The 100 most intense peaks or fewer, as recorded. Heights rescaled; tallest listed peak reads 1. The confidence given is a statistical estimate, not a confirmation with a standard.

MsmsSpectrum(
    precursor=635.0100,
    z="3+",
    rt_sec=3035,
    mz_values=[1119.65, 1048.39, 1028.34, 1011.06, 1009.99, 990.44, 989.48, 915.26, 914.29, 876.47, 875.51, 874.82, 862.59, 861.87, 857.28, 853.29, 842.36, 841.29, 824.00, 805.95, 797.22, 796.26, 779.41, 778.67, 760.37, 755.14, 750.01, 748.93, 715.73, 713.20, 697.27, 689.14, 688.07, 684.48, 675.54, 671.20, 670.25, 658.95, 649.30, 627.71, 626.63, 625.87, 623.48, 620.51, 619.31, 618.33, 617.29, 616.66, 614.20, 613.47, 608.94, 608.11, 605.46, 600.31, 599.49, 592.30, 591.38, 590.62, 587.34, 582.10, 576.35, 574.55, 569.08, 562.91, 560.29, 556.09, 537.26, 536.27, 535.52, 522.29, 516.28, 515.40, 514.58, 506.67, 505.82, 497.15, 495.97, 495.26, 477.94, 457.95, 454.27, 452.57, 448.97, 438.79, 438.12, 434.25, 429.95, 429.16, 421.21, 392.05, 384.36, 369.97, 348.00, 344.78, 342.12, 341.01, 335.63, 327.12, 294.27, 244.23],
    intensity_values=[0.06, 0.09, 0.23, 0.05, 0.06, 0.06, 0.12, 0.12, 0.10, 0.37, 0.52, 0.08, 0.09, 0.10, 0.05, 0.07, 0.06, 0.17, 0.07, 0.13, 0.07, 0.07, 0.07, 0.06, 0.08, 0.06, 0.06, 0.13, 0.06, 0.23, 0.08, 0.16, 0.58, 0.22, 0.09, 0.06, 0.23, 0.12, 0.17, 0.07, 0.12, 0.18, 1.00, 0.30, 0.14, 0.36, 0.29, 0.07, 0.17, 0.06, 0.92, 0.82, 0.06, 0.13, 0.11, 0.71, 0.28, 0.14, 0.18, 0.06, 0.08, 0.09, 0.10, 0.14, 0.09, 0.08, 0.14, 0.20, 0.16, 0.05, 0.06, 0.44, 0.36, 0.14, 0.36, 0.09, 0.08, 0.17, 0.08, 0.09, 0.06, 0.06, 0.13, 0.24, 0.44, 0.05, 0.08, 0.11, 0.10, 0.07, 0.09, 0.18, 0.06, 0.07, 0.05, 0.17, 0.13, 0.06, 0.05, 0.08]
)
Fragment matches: 536.27 is y4; 649.30 is y5 +I; 875.51 is y7 +PE; 438.12 is y7^2; 989.48 is y8 +N; 495.26 is y8^2; 608.11 is y10^2 +PE; 658.95 is y11^2 +T; 587.34 is b6; 688.07 is b7 +T; 344.78 is b7^2; 914.29 is b9 +PE; 457.95 is b9^2; 1028.34 is b10 +N; 514.58 is b10^2; 684.48 is b13^2 +PEI; 748.93 is b14^2 +E; 861.87 is b16^2 +LL; 760.37 is y6-H2O; 670.25 is b7-H2O; 384.36 is b8-H2O^2; 505.82 is b10-H2O^2; 671.20 is b7-H2O+i; 689.14 is b7+i; 876.47 is y7+i; 990.44 is y8+i
Candidate: HHLGAATPENPEIELLR(+6.02)
Confidence in the match: almost certain
Lower-ranked matches: -
Modified residues: a heavy SILAC label on R17
Elemental formula: C77[13C]6H133N25O26
Theoretical neutral mass: 1902.0055 Da
Explained intensity: 36%
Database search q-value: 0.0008
From protein: c-Myc-binding protein (Mycbp, Q9EQS3)
Protein positions: 50-66
Order taken from the database: H1-A6, P8-E9, P11-E12

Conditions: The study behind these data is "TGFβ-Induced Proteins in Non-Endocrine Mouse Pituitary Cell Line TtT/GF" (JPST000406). Sample: Mus musculus. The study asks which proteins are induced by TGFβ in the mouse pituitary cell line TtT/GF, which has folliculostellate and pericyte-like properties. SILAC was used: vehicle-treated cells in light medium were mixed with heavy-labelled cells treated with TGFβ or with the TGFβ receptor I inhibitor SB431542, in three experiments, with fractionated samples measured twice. Sample conditions: strain: TtT/GF; material: cultured cells; silac mix: vehicle (light) and TGFβ (heavy); fraction: fraction 7. The enzyme used for digestion was trypsin. Run on LTQ Orbitrap. Fragment masses are of low resolution, good to about 0.5 m/z.